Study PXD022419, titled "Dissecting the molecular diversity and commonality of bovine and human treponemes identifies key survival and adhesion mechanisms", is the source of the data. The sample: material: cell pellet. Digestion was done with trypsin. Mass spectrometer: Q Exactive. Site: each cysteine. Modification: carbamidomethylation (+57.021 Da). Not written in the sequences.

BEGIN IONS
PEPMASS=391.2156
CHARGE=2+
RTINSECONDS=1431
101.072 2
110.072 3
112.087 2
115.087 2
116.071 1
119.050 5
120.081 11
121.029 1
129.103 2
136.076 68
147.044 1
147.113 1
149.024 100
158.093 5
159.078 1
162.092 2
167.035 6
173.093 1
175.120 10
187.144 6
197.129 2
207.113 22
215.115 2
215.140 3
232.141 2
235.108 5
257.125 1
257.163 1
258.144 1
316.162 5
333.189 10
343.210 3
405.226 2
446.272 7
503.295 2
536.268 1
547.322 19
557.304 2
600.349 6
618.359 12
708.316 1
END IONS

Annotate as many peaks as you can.
112.09 imm R-NH3 | 136.08 imm Y | 158.09 y1-NH3 | 159.08 internal TG | 173.09 internal AT | 175.12 y1 | 187.14 internal TL-CO | 197.13 internal TL-H2O | 207.11 a2 | 215.12 y2-NH3 | 215.14 internal TL | 232.14 y2 | 235.11 b2 | 316.16 y3-NH3 | 333.19 y3 | 446.27 y4 | 547.32 y5 | 600.35 y6-H2O | 618.36 y6

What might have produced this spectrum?
YATLTGR
Confidence: 99%
Could also be: none

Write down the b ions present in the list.
b2.

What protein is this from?
Pyruvate:ferredoxin (Flavodoxin) oxidoreductase (HMPREF9195_00206, A0AA87NRN2, Treponema medium), residues 251 to 257.

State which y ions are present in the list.
y1, y2, y3, y4, y5 and y6.

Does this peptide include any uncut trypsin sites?
Missed cleavages: none.